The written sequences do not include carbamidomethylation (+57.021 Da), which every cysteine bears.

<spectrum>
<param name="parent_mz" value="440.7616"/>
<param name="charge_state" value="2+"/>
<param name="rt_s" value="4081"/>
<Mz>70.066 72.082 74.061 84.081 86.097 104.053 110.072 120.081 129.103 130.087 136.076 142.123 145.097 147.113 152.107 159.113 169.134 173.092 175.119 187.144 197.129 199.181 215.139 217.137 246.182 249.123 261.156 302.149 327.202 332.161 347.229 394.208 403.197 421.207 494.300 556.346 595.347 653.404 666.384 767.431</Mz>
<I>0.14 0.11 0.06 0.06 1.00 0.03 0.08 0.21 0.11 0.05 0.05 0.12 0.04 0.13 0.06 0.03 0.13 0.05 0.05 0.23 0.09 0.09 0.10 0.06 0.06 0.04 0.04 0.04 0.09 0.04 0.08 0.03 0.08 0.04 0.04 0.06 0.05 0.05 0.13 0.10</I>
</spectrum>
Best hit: LTATFTVK (prob. 0.99)
Modifications: none
Calculated mass: 879.5066 Da
Precursor error: +2.4 ppm
Explained intensity: 69%
Cleavages seen: 7 of 7
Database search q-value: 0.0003
Labelled peaks:
72.082: Imm-V
74.061: Imm-T
84.081: Imm-K-NH3
86.097: Imm-L/I
120.081: Imm-F
129.103: y1-H2O
130.087: y1-NH3
145.097: internal-TA-CO
147.113: y1
173.092: internal-TA
187.144: a2
197.129: b2-H2O
215.139: b2
246.182: y2
249.123: internal-TF
347.229: y3
421.207: internal-TATF
494.300: y4
595.347: y5
666.384: y6
767.431: y7

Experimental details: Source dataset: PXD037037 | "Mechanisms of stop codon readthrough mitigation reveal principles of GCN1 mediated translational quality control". The study covers Caenorhabditis elegans and Homo sapiens. For digestion, trypsin was used. Spectra from Q Exactive HF, fragmentation method HCD.